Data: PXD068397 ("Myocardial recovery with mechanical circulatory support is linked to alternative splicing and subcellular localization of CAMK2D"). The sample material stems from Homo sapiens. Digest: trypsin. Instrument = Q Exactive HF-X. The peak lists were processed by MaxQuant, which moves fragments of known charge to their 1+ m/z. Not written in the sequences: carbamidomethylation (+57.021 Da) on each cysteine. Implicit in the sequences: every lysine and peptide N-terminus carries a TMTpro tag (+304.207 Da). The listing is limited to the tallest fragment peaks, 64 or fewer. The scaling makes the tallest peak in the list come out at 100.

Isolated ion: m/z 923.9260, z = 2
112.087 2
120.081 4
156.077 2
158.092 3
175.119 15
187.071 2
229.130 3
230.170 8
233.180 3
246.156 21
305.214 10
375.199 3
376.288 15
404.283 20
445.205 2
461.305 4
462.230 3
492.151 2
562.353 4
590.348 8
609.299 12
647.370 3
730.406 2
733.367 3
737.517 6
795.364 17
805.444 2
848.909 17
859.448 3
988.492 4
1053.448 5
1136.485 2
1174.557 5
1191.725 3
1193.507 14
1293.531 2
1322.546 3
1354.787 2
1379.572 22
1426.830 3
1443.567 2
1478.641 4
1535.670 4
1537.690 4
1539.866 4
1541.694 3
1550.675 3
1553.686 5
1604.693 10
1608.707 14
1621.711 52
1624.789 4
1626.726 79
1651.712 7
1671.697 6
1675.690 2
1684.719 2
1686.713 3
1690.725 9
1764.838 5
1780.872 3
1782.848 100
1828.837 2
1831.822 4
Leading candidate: VGEGM(+15.99)EEGEFSEAR [high]
Modifications: oxidation on M5
Precursor error: -0.1 ppm
Backbone bonds with an ion: 11 of 13
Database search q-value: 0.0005
Cleavage: one end was not made by the enzyme
Peak identities: imm. R-NH3 112.087 | imm. F 120.081 | y1-NH3 158.092 | y1 175.119 | y2-NH3 229.130 | y2 246.156 | whole tag 305.214 | y3 375.199 | a1 376.288 | b1 404.283 | y4-NH3 445.205 | b2 461.305 | y4 462.230 | a3 562.353 | b3 590.348 | y5 609.299 | b4 647.370 | b5-CH4SO 730.406 | y7 795.364 | b6-CH4SO 859.448 | b7-CH4SO 988.492 | y9 1053.448 | y10-CH4SO 1136.485 | b9-CH4SO 1174.557 | y11-CH4SO 1193.507 | y12-CH4SO 1322.546 | y13-CH4SO 1379.572 | y13 1443.567 | b12-CH4SO 1537.690